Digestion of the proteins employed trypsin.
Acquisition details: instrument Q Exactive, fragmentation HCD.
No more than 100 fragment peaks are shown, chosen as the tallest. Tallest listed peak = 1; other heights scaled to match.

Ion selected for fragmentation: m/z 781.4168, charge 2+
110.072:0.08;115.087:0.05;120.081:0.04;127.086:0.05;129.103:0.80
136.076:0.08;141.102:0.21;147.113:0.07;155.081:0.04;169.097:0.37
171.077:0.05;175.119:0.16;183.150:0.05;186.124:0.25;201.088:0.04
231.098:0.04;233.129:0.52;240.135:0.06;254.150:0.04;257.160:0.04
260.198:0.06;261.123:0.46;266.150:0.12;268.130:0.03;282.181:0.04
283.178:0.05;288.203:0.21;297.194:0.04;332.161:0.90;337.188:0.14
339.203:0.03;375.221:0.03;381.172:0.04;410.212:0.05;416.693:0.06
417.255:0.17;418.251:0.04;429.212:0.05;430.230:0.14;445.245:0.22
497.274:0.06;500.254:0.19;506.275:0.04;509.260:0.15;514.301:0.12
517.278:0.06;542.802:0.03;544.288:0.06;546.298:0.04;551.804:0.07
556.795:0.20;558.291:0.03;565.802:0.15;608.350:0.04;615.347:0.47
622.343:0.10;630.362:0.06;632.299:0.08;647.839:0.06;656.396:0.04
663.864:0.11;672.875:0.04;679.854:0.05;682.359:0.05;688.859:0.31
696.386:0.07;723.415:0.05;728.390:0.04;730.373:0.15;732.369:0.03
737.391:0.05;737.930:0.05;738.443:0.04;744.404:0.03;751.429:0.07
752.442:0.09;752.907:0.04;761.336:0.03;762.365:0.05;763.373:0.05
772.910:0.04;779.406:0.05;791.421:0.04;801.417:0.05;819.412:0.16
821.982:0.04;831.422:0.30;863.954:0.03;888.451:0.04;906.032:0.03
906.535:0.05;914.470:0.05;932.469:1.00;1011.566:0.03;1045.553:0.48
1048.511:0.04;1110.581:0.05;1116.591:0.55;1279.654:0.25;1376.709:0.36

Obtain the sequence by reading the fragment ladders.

Since the precursor at m/z 781.4168 has charge 2+, its neutral mass is 1560.819 Da.

From a start of water plus a proton (19.018), the y ions read from the C-terminal end:
y1 175.119: +156.101 = R
y2 288.203: +113.084 = L/I
y4 514.301: +226.098 = tentatively E + P, order unknown
y5 615.347: +101.046 = T
y6 730.373: +115.026 = D
y7 831.422: +101.049 = T
y8 932.469: +101.047 = T
y9 1045.553: +113.084 = L/I
y10 1116.591: +71.038 = A
y11 1279.654: +163.063 = Y
y12 1376.709: +97.055 = P
MH+ exceeds the last y ion by 185.12, corresponding to tentatively G + K, order unknown

From a start of one proton (1.007), the b ions read from the N-terminal end:
b2 186.124: +185.117 = tentatively G + K, order unknown
b3 283.178: +97.054 = P
b5 517.278: +234.100 = tentatively A + Y, or F + S, or H + P, order unknown
b6 630.362: +113.084 = L/I

Putting the steps together: {185.117}PYALTTDT{226.098}LR. This is not a full sequence. Read L as L or I.

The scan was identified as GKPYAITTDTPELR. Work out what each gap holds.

185.117: GK, 185.116 by calculation
226.098: PE, 226.095 by calculation
The whole peptide comes to 1560.815 Da, against 1560.819 measured.

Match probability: 99%
Annotation: 136.076 = Y immonium, 169.097 = b2-NH3, 175.119 = y1, 186.124 = b2, 233.129 = PY-CO internal, 261.123 = PY internal, 266.150 = b3-NH3, 283.178 = b3, 288.203 = y2, 332.161 = PYA internal, 429.212 = b4-NH3, 445.245 = PYAI internal, 497.274 = y4-NH3, 500.254 = b5-NH3, 514.301 = y4, 517.278 = b5, 615.347 = y5, 630.362 = b6, 679.854 = y12-H2O++, 688.859 = y12++, 730.373 = y6, 752.907 = y13++, 772.910 = prec-NH3++, 831.422 = y7, 932.469 = y8, 1045.553 = y9, 1116.591 = y10, 1279.654 = y11, 1376.709 = y12